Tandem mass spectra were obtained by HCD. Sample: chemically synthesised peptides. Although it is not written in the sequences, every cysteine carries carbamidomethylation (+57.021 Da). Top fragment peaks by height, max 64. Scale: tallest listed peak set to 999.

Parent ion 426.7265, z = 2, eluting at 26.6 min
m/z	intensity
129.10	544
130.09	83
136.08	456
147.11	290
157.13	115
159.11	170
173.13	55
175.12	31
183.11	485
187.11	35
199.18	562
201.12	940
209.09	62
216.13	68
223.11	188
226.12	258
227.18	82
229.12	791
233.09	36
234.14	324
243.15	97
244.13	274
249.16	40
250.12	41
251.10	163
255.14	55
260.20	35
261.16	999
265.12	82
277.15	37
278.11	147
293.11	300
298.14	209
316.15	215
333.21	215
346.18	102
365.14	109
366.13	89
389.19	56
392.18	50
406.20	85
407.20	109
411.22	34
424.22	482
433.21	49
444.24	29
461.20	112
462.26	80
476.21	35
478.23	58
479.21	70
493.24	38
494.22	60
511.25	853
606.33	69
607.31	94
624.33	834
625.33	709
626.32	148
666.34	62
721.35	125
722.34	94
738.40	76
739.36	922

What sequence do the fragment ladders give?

Precursor at m/z 426.7265 and 2+, hence neutral mass 851.438 Da.

y series, read from the C-terminus, starting from water plus a proton (19.018):
y1 147.11: +128.09 = K
y2 261.16: +114.05 = N
y3 424.22: +163.06 = Y
y4 511.25: +87.03 = S
y5 624.33: +113.08 = L/I
y6 739.36: +115.03 = D
From: last y ion; to: whole peptide (MH+); difference: 113.09 = L/I

The spectrum is assigned to LDLSYNK, calculated mass 851.439 Da. The ladders do not distinguish L from I.

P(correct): 0.99
Labelled peaks: 261.16 (y2), 201.12 (a2), 739.36 (y6), 511.25 (y4), 624.33 (y5), 229.12 (b2), 129.10 (y1-H2O), 424.22 (y3), 136.08 (Imm-Y), 147.11 (y1), 244.13 (y2-NH3), 316.15 (internal DLS), 298.14 (internal DLS-H2O), 223.11 (internal SY-CO), 251.10 (internal SY), 278.11 (internal YN), 721.35 (y6-H2O), 407.20 (y3-NH3), 365.14 (internal SYN), 243.15 (y2-H2O), 607.31 (y5-NH3), 722.34 (y6-NH3), 130.09 (y1-NH3), 479.21 (internal DLSY), 606.33 (y5-H2O), 494.22 (y4-NH3), 478.23 (internal LSYN), 250.12 (internal YN-CO), 493.24 (y4-H2O), 233.09 (internal SY-H2O), 411.22 (b4-H2O)